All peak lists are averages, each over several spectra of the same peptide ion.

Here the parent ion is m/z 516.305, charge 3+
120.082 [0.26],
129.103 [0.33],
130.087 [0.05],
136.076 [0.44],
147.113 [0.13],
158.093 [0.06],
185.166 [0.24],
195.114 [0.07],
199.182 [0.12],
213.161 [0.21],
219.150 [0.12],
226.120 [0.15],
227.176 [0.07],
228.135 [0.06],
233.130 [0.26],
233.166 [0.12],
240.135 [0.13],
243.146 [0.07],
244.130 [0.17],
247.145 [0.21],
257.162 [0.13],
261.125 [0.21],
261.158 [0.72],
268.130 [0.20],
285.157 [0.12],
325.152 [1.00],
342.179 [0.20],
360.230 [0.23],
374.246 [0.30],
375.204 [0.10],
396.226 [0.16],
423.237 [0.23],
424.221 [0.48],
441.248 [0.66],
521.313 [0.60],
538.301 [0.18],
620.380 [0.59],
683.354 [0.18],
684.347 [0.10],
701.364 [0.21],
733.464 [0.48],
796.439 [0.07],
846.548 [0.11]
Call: (+57.02)-QVGVPYIIVFLNK
Confidence: 0.99
Also possible: nothing close
Molecular formula: C75H119N17O18
Peak identities:
120.082 [0.26] "Imm-F",
129.103 [0.33] "y1-H2O",
130.087 [0.05] "y1-NH3",
136.076 [0.44] "Imm-Y",
147.113 [0.13] "y1",
158.093 [0.06] "a1",
185.166 [0.24] "IV-CO internal",
195.114 [0.07] "?",
199.182 [0.12] "II-CO internal",
213.161 [0.21] "IV internal",
219.150 [0.12] "VF-CO internal",
226.120 [0.15] "?",
227.176 [0.07] "II internal",
228.135 [0.06] "LN internal",
233.130 [0.26] "PY-CO internal",
233.166 [0.12] "?",
240.135 [0.13] "?",
243.146 [0.07] "y2-H2O",
244.130 [0.17] "y2-NH3",
247.145 [0.21] "VF internal",
257.162 [0.13] "a2",
261.125 [0.21] "PY internal",
261.158 [0.72] "y2",
268.130 [0.20] "b2-NH3",
285.157 [0.12] "b2",
325.152 [1.00] "b3-NH3",
342.179 [0.20] "b3",
360.230 [0.23] "IVF internal",
374.246 [0.30] "?",
375.204 [0.10] "FLN internal",
396.226 [0.16] "?",
423.237 [0.23] "b4-H2O",
424.221 [0.48] "b4-NH3",
441.248 [0.66] "b4",
521.313 [0.60] "y4",
538.301 [0.18] "b5",
620.380 [0.59] "y5",
683.354 [0.18] "b6-H2O",
684.347 [0.10] "b6-H2O M+1",
701.364 [0.21] "b6",
733.464 [0.48] "y6",
796.439 [0.07] "b7-H2O",
846.548 [0.11] "y7"

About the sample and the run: Origin (species): Escherichia coli. Fragmentation was carried out by HCD.